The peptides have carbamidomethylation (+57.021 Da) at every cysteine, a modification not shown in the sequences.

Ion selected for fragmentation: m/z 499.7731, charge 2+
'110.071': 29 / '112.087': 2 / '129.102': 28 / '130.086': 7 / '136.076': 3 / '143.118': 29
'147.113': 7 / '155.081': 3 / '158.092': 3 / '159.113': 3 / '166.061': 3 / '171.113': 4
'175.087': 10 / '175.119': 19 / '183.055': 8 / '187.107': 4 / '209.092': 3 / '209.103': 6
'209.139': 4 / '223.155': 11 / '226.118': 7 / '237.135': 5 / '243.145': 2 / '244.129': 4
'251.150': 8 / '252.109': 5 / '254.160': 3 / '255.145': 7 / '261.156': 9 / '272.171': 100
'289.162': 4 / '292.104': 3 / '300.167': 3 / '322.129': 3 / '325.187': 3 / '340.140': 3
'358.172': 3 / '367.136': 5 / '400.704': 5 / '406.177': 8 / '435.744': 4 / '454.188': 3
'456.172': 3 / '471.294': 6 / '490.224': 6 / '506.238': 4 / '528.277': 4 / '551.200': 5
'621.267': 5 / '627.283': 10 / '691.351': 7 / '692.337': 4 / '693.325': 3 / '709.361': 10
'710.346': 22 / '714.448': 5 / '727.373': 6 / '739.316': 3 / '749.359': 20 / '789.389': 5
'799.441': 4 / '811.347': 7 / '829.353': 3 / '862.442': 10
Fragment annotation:
175.119,y1 +R
272.171,y2 +P
799.441,y7
435.744,y8++ +A
727.373,b7
158.092,y1-NH3
254.160,y2-H2O
255.145,y2-NH3
709.361,b7-H2O
710.346,b7-NH3
358.172,internal-NKD
112.087,immonium R-NH3
Candidates, best first:
1. QAGLNKDPR [0.99]
Modifications: none | Theoretical neutral mass: 997.5305 Da | Mass error: +1.2 ppm | Backbone bonds with an ion: 4 of 8 | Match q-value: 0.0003 | Protein: Rho guanine nucleotide exchange factor 37 (ARHGEF37, A1IGU5) | Position in protein: 579-587 | Species: Homo sapiens | Observed mass: 997.532 Da | Residues whose order the peaks leave open: G3-D7
Probable second peptide in the scan: HLKDEMAR [z=2] - b2 251.150, y4 506.238, y5 621.267, y6 749.359, y7 862.442

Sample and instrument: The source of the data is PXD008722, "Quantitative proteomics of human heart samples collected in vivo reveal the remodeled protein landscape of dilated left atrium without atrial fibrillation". Species sampled: Homo sapiens. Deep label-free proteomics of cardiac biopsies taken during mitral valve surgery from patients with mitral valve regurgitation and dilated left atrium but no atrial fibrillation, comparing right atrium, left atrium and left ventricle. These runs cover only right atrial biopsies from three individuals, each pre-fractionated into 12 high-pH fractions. Sample conditions: material: right atrium biopsy; clinical group: mitral valve regurgitation; fraction: 10. The proteins underwent trypsin digestion. Fragmentation: HCD; instrument: Q Exactive.